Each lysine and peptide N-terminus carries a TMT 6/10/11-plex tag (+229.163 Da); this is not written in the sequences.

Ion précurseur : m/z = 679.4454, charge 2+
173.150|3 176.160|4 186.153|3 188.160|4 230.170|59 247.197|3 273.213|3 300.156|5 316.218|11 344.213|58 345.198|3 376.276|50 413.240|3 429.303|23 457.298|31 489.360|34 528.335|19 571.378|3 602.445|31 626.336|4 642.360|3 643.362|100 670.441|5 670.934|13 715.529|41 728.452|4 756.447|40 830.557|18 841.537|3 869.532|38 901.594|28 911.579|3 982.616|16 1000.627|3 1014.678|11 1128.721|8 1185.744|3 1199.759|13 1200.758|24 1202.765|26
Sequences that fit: {"NIADILLK": 0.99}
Chemical formula: C57[13C]8H114N12[15N]2O16; Calculated mass: 1356.8746 Da; Precursor mass error: +1.2 ppm; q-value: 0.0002; Protein: Glycogen phosphorylase (Glyp, Q9XTL9); Position in protein: 761-768
Assigned peaks:
376.276  y1 +K
489.360  y2 +L
602.445  y3 +L
715.529  y4 +I
830.557  y5 +D
901.594  y6 +A
1014.678  y7 +I
344.213  b1 +N
457.298  b2 +I
528.335  b3 +A
643.362  b4 +D
756.447  b5 +I
869.532  b6 +L
982.616  b7 +L
626.336  b4-17
316.218  a1
429.303  a2
728.452  a5
841.537  a6
670.441  precursor-18(2+)
670.934  precursor-17(2+)
300.156  internal IAD
413.240  internal IADI
230.170  intact tag

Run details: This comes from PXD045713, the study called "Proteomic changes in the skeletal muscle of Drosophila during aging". Sample: Drosophila melanogaster. Sample details: run type: fraction series; strain: w1118; material: thorax (skeletal muscle), male; mixed conditions: age 1 week and 8 weeks; fraction: 12. Peptides were generated by digestion with trypsin. Mass spectrometer: Orbitrap Fusion. Fragmentation method: HCD.